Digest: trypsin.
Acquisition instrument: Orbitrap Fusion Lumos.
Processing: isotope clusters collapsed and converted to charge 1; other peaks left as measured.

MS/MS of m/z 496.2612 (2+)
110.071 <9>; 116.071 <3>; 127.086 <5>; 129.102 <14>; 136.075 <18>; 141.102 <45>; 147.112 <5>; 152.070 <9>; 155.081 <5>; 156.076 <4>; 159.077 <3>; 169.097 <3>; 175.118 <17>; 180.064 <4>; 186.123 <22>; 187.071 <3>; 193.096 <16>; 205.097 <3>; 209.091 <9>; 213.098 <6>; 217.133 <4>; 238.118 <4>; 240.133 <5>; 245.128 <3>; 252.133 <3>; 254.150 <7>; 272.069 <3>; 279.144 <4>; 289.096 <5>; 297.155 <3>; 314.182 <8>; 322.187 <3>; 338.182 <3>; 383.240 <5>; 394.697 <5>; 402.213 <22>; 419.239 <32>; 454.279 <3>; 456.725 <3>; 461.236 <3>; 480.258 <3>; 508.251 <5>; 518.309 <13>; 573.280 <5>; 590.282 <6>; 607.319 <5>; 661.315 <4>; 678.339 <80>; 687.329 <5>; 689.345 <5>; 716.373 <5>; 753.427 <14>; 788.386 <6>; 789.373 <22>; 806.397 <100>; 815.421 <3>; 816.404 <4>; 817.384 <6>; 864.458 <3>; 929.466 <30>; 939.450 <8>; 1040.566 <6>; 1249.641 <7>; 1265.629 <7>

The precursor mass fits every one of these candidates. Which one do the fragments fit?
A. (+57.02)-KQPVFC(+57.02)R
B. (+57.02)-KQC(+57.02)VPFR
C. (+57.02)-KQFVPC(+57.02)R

Chosen: B ((+57.02)-KQC(+57.02)VPFR). b and y ions that find a matching peak: 5 for A, 9 for B and 5 for C.

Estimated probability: 85%
Close rivals: K(+57.02)QC(+57.02)VPFR [5%]
Peaks accounted for (first sequence): 175.118 = y1 +R, 322.187 = y2 +F, 419.239 = y3 +P, 518.309 = y4 +V, 678.339 = y5 +C(+57.02), 806.397 = y6 +Q, 186.123 = b1 +(+57.02)-K, 314.182 = b2 +Q, 573.280 = b4 +C(+57.02)V, 402.213 = y3-17, 661.315 = y5-17, 789.373 = y6-17, 297.155 = b2-17, 217.133 = internal-PF-28, 245.128 = internal-PF, 289.096 = internal-QC(+57.02)